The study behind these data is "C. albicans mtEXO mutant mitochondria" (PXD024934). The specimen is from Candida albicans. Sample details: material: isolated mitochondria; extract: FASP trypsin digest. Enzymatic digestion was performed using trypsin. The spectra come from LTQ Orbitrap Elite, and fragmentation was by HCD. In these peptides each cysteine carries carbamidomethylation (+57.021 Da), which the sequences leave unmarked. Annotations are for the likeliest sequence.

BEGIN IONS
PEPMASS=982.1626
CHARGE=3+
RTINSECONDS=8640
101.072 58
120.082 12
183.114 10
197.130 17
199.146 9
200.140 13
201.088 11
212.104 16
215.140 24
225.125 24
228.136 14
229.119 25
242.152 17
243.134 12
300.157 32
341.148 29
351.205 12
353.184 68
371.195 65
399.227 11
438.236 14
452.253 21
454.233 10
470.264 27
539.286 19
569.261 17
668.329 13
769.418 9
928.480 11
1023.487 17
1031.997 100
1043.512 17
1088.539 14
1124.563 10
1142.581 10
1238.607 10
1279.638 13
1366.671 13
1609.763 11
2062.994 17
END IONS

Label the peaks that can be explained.
1031.997 = y18^2+ | 353.184 = b3-H2O | 371.195 = b3 | 101.072 = immonium Q | 300.157 = int(VEA) | 341.148 = int(PNE) | 470.264 = b4 | 229.119 = int(VE) | 225.125 = b2-H2O | 215.140 = a2 | 452.253 = b4-H2O | 539.286 = y5 | 1043.512 = y9 | 2062.994 = y18 | 1023.487 = y18-NH3^2+ | 242.152 = int(LQ) | 569.261 = int(PNELD) | 212.104 = int(PN) | 438.236 = y4 | 228.136 = int(QV) | 1088.539 = y19^2+ | 1279.638 = y11 | 200.140 = int(QV-CO) | 1366.671 = y12 | 668.329 = y6 | 243.134 = b2 | 351.205 = y3 | 120.082 = immonium F | 928.480 = y8 | 399.227 = int(VVEA) | 201.088 = int(EA) | 1609.763 = y14 | 1142.581 = y10 | 454.233 = int(IPNE) | 1124.563 = y10-H2O | 769.418 = b7 | 199.146 = int(VV)

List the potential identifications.
ELQVVEAIPNELDQSHVDFLETSGFK, 0.99

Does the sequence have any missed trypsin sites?
Zero missed sites.

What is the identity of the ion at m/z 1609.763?
m/z 1609.763 is assigned as y14, that is, the last 14 residues (DQSHVDFLETSGFK), charge 1+.

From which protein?
Mam33p (MAM33, A0A1D8PRG4), residues 66 to 91.

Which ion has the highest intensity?
m/z 1031.997 is identified as y18^2+, representing the last 18 residues (PNELDQSHVDFLETSGFK), charge 2+.